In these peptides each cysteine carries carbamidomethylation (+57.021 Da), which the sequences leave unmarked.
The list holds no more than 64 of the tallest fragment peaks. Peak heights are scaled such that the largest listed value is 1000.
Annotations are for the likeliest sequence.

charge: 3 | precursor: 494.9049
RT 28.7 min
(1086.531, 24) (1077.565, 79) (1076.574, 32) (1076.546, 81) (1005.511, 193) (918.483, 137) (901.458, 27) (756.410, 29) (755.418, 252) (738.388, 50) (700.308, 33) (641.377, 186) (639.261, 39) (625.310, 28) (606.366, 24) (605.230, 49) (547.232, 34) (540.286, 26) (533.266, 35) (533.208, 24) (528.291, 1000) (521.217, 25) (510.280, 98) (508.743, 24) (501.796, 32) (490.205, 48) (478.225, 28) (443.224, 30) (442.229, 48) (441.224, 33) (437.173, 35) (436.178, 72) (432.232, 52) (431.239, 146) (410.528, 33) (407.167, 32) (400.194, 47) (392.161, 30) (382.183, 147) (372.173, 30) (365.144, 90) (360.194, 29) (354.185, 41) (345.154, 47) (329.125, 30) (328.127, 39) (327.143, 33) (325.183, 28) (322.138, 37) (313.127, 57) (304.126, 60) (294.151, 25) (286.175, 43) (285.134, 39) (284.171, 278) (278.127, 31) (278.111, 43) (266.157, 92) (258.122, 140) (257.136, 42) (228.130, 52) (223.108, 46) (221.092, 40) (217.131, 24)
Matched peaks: 528.291 = y4 | 284.171 = y2 | 755.418 = y6 | 1005.511 = y8 | 641.377 = y5 | 431.239 = y3 | 258.122 = int WA | 918.483 = y7 | 510.280 = y4-H2O | 365.144 = int SYN | 1076.546 = y9 | 436.178 = int ASYN | 304.126 = int ASY-H2O | 738.388 = y6-NH3 | 345.154 = int WAS | 278.111 = int YN | 221.092 = b2 | 285.134 = int FH | 322.138 = int ASY | 547.232 = b5-H2O | 327.143 = int WAS-H2O | 407.167 = b3 | 325.183 = int NIP | 478.225 = int SYNI | 901.458 = y7-NH3
Possible peptides: {"GYWASYNIPFHK": 0.99}
Molecular formula: C73H95N17O17
Calculated mass: 1481.7092 Da
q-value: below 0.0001
Source protein: Phospholipase B-like 1 (Plbd1, Q8VCI0)
Residues: 397-408
Organism: Mus musculus
Order not shown by the fragments: G1-Y2, H11-K12

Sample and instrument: The sample was prepared from Mus musculus. The sample: material: spleen macrophages; health: beta-thalassemia; genotype: Hbbth3/+ (heterozygous beta1/beta2 globin deletion). Proteins were proteolysed with trypsin. What were the spectra measured on? timsTOF Pro 2.